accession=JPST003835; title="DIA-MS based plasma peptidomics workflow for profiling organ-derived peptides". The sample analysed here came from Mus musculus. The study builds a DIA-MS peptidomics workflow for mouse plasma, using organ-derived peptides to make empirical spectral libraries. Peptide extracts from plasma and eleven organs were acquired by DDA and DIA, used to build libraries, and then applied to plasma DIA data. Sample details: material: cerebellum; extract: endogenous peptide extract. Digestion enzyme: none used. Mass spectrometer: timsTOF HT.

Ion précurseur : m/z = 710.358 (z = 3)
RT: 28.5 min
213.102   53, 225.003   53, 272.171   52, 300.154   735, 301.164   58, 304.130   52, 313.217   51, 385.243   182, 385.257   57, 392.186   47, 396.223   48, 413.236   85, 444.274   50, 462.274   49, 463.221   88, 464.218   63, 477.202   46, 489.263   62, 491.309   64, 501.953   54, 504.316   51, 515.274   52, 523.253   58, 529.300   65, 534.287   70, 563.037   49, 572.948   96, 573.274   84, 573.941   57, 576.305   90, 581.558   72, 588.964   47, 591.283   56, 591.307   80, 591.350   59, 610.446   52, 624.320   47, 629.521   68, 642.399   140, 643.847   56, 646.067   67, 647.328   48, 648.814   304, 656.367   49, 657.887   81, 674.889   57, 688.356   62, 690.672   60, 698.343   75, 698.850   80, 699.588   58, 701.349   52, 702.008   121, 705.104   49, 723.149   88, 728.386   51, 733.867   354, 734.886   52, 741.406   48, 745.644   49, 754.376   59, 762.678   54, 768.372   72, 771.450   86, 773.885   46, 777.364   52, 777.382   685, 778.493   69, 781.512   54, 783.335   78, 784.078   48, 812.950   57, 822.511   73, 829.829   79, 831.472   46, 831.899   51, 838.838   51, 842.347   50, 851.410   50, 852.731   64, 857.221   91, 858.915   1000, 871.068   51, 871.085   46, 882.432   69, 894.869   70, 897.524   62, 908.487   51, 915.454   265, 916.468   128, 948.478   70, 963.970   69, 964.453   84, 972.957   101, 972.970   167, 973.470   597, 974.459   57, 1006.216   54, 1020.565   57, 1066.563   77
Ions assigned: 272.171 is y2 | 300.154 is b3 | 385.243 is a4 | 385.257 is y3 | 413.236 is b4 | 489.263 is y8-H2O 2+ | 576.305 is b5 | 591.307 is y10 2+ | 642.399 is y5 | 648.814 is y11 2+ | 698.343 is y12 2+ | 698.850 is y12 2+ M+1 | 733.867 is y13 2+ | 768.372 is y14-H2O 2+ | 771.450 is y6 | 777.382 is y14 2+ | 858.915 is y15 2+ | 908.487 is y7 | 915.454 is y16 2+ | 948.478 is b9 | 963.970 is y17-H2O 2+ | 964.453 is y17-NH3 2+ | 972.970 is y17 2+ | 1066.563 is y9
Candidate: ALDIYSAVDDASHEKELPR
Match confidence: firm, 99%
PTMs: none
Calculated monoisotopic mass: 2128.0437 Da
Share of listed intensity explained: 49%
Species: Mus musculus
Order not shown by the fragments: A1-L2, A11-S12, K15-E16, P18-R19